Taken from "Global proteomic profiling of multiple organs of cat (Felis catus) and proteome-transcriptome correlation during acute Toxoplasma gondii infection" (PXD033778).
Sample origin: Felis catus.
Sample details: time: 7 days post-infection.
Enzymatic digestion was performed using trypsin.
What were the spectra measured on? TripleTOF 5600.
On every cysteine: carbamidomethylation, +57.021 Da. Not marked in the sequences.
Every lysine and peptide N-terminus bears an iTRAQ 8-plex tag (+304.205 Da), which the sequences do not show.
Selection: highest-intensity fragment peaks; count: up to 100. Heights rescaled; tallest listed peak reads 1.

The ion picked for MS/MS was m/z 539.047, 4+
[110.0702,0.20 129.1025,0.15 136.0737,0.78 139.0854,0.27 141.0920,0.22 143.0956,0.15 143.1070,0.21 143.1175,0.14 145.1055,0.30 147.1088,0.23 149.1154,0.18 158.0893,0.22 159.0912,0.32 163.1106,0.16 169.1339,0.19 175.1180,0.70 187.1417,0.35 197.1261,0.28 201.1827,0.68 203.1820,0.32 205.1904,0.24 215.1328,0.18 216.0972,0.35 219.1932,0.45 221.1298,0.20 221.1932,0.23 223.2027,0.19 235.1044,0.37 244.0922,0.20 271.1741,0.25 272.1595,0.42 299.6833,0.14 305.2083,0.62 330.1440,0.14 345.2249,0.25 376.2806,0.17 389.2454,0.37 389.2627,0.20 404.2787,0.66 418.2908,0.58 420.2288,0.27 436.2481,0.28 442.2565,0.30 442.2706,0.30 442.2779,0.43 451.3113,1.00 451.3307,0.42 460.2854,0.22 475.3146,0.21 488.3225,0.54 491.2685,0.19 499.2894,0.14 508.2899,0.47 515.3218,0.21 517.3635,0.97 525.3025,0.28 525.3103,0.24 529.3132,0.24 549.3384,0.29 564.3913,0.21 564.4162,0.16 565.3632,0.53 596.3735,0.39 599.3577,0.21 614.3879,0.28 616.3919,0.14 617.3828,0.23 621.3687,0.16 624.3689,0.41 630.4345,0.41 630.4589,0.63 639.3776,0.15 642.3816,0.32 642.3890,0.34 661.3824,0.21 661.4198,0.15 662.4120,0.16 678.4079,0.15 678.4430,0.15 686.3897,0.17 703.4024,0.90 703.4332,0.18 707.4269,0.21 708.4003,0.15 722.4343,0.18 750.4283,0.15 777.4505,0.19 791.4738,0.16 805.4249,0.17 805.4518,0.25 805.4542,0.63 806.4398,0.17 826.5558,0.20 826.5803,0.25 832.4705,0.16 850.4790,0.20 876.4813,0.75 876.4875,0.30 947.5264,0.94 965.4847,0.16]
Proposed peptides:
  HTVYAALQDFSQVTLR, 0.99
Modified residues: only the fixed ones
Molecular formula: C90[13C]7H153N26[15N]O28
Intensity explained: 28%
Bonds covered: 11 of 15
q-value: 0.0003
Protein: Cytoplasmic FMR1-interacting protein (CYFIP1, M3WIC1)
Residues: 478-493
Residues the ladder does not order: L7-D9, S11-Q12, T14-L15
Assigned peaks:
- y(1), 175.12
- y(3), 389.25
- y(4), 488.32
- y(6), 703.40
- y(7), 850.48
- b(1), 442.27
- b(2)^2+, 272.16
- b(3), 642.39
- b(4), 805.45
- b(5), 876.49
- b(6), 947.53
- y(1)-NH3, 158.09
- y(2)-NH3, 271.17
- y(5)-NH3, 599.36
- y(5)-H2O^2+, 299.68
- y(6)-NH3, 686.39
- y(7)-H2O, 832.47
- b(2)-H2O, 525.31
- b(3)-H2O, 624.37
- a(2), 515.32
- a(3), 614.39
- a(4), 777.45
- Imm-H, 110.07
- Imm-Y, 136.07